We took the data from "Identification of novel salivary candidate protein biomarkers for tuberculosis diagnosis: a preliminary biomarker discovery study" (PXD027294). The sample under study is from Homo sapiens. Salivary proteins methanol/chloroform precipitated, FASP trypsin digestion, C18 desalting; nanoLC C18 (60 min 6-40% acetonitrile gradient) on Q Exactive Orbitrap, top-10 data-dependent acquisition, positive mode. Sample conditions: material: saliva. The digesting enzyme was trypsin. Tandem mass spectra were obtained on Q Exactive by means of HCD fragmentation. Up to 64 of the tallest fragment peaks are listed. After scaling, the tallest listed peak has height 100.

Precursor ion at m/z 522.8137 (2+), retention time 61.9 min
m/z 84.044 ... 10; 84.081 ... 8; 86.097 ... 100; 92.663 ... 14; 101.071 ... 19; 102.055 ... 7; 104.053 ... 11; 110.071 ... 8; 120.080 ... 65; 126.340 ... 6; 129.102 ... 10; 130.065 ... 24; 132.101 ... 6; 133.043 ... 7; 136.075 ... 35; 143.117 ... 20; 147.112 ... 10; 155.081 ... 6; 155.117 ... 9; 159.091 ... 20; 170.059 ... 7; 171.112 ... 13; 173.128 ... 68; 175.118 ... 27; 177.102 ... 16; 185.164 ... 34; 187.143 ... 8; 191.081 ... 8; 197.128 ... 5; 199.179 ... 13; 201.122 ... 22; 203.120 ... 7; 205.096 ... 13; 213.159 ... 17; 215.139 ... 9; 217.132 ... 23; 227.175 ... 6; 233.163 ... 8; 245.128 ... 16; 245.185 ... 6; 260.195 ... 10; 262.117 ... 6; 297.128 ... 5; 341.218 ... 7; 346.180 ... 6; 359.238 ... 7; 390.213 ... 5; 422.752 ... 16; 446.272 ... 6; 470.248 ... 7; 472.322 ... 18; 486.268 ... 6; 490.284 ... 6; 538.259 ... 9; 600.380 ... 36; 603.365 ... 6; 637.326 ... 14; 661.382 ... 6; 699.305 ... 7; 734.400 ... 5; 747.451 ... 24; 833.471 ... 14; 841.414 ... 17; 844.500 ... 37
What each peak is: y1 +R (175.118), y3 +LA (359.238), y4 +L (472.322), y5 +Q (600.380), y6 +F (747.451), y7 +P (844.500), y7++ (422.752), b2 +TV (201.122), a2 (173.128), int VP (197.128), int LL-CO (199.179), int PF-CO (217.132), int LL (227.175), int PF (245.128), int PFQL (486.268), imm(Q-NH3) (84.044), imm(L/I) (86.097), imm(Q) (101.071), imm(F) (120.080)
Sequences that fit:
#1 TVPFQLLAR	0.99
Modified residues: none; Formula: C49H81N13O12; Error: +0.1 ppm; Bonds covered: 6 of 8; Protein: Galectin-3-binding protein (LGALS3BP, Q08380); Position in protein: 385-393; Taxon: Homo sapiens; Peptide ends: one end was not made by the enzyme; Stretches of unproven order: T1-V2, L7-A8